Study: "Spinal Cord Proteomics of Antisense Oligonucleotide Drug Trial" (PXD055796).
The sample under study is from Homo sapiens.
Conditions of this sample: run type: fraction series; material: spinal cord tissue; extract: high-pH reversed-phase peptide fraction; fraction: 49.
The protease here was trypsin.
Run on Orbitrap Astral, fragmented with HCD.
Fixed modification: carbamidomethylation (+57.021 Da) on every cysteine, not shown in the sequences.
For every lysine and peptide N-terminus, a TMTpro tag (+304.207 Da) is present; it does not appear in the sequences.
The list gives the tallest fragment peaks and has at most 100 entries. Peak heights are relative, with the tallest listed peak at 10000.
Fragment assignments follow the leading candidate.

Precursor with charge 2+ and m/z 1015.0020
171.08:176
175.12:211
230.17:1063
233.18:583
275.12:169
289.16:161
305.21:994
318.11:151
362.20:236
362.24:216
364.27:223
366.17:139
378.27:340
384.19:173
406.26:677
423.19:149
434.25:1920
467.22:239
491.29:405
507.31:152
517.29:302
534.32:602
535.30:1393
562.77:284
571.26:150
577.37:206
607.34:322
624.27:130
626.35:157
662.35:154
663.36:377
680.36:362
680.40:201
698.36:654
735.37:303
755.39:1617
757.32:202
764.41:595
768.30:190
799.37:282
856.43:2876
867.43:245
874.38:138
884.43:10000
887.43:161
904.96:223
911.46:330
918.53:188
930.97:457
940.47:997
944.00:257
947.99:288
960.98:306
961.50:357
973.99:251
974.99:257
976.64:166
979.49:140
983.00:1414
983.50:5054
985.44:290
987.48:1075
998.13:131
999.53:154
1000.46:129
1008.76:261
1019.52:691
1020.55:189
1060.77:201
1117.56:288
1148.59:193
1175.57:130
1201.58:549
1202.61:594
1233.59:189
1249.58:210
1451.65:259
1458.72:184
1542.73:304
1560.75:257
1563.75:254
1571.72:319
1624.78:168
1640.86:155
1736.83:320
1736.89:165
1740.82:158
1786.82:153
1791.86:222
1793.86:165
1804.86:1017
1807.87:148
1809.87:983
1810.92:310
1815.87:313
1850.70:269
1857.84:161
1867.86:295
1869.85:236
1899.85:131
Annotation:
ion	m/z
y1	175.12
y2	289.16
tag ion	305.21
a1	378.27
b1	406.26
b2-NH3	517.29
b2	534.32
b3	663.36
y6	735.37
b4	764.41
precursor-CH4SO²⁺	983.00
b7	1019.52
y11-CH4SO	1201.58
b12-CH4SO	1563.75
b13	1740.82
Top hit: TQETPSAQM[Oxidation]EGFLNR
Chance of being right: 90%
Modified residues: oxidation on M9
Chemical formula: C79[13C]7H138N22[15N]2O30S
Calculated mass: 2027.9907 Da
Cleavages seen: 8 of 14
Protein: Spectrin beta chain, non-erythrocytic 1 (SPTBN1, Q01082)
Species: Homo sapiens
Measured neutral mass: 2027.989 Da
Residues whose order the peaks leave open: P5-A7, Q8-M9, E10-L13